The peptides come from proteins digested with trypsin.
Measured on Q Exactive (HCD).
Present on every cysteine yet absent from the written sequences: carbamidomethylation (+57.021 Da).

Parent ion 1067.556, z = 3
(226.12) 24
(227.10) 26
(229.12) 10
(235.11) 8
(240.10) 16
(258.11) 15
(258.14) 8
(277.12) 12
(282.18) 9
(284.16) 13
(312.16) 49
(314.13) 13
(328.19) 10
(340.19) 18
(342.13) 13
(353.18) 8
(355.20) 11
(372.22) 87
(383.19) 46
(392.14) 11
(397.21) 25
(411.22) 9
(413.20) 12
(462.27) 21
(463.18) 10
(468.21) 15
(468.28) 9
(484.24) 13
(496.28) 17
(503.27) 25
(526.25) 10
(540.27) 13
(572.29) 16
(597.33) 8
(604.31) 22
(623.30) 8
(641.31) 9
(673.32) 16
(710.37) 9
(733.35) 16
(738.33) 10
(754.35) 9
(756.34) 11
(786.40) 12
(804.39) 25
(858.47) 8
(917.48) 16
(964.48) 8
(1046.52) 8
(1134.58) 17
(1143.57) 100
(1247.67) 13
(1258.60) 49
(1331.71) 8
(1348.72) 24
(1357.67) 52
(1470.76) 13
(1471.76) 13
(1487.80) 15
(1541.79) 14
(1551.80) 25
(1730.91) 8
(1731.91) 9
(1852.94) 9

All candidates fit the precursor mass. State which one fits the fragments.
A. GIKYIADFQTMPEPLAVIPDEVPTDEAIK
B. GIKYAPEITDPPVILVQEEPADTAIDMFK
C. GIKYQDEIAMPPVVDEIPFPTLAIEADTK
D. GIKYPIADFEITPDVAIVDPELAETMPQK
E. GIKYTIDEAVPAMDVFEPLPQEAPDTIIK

Which one? D, GIKYPIADFEITPDVAIVDPELAETMPQK. The b and y ions that match come to 1 for A, 1 for B, 3 for C, 20 for D and 1 for E.

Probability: 0.99
Peaks accounted for: y3 +PQK = 372.22; y4 +M = 503.27; y5 +T = 604.31; y6 +E = 733.35; y7 +A = 804.39; y8 +L = 917.48; y9 +E = 1046.52; y10 +P = 1143.57; y10++ = 572.29; y11 +D = 1258.60; y12 +V = 1357.67; y13 +I = 1470.76; y14 +A = 1541.79; y17 +PDV = 1852.94; b4 = 462.27; b8 = 858.47; b10 +FE = 1134.58; b11 +I = 1247.67; b12 +T = 1348.72; b16 = 1730.91; y2-NH3 = 258.14; y3-NH3 = 355.20; b3-NH3 = 282.18; internal PQ = 226.12; internal PE = 227.10; internal FE = 277.12; internal PDV = 312.16; internal TPD = 314.13; internal IVD = 328.19; internal PEL = 340.19; internal DPE = 342.13; internal PDVA = 383.19; internal DFE = 392.14; internal PIAD = 397.21; internal PELA = 411.22; internal TPDV = 413.20; internal ADFE = 463.18; internal PDVAI = 496.28; internal PELAE = 540.27; internal PELAET = 641.31; internal PIADFE = 673.32; y13 13C = 1471.76; b16 13C = 1731.91